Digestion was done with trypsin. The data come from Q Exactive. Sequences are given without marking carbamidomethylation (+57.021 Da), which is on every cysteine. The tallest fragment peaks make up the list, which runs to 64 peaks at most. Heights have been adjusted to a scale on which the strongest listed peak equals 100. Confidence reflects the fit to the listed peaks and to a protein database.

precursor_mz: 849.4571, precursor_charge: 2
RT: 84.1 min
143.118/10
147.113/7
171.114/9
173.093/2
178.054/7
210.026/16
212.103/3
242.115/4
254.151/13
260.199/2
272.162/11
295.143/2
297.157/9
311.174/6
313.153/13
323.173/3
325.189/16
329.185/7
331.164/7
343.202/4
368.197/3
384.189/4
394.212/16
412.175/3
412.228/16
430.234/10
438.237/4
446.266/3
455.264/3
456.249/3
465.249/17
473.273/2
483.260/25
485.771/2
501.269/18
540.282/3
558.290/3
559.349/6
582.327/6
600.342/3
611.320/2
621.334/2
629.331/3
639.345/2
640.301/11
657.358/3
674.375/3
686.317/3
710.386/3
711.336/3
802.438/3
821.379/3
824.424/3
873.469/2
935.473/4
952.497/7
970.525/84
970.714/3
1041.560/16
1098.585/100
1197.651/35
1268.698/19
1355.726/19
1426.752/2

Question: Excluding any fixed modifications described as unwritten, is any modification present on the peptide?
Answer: The answer is no.

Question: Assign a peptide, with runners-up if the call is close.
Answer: AVTASAVGAPAQDLDALK
Match probability: 0.99

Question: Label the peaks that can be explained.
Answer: 1098.585 -> y11; 970.525 -> y9; 1197.651 -> y12; 483.260 -> b6-H2O; 1268.698 -> y13; 1355.726 -> y14; 501.269 -> b6; 325.189 -> b4-H2O; 412.228 -> b5-H2O; 1041.560 -> y10; 254.151 -> b3-H2O; 640.301 -> PAQDLD internal; 272.162 -> b3; 430.234 -> b5; 143.118 -> a2; 297.157 -> PAQ internal; 171.114 -> b2; 147.113 -> y1; 952.497 -> y9-H2O; 329.185 -> ASAV internal; 331.164 -> TASA internal; 582.327 -> b7-H2O; 559.349 -> y5; 343.202 -> b4; 446.266 -> y4; 674.375 -> y6; 600.342 -> b7; 657.358 -> b8; 368.197 -> APAQ internal; 802.438 -> y7; 710.386 -> b9-H2O; 1426.752 -> y15; 260.199 -> y2; 873.469 -> y8; 639.345 -> b8-H2O; 173.093 -> TA internal; 473.273 -> a6; 485.771 -> y9(2+)

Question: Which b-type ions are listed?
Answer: b2, b3, b4, b5, b6, b7 and b8.

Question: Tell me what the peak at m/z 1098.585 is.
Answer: Peak at m/z 1098.585, assigned y11: the last 11 residues (GAPAQDLDALK), charge 1+.

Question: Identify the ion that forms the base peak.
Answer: At m/z 1098.585: y11, corresponding to the last 11 residues (GAPAQDLDALK), charge 1+.

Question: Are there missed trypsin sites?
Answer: There are none.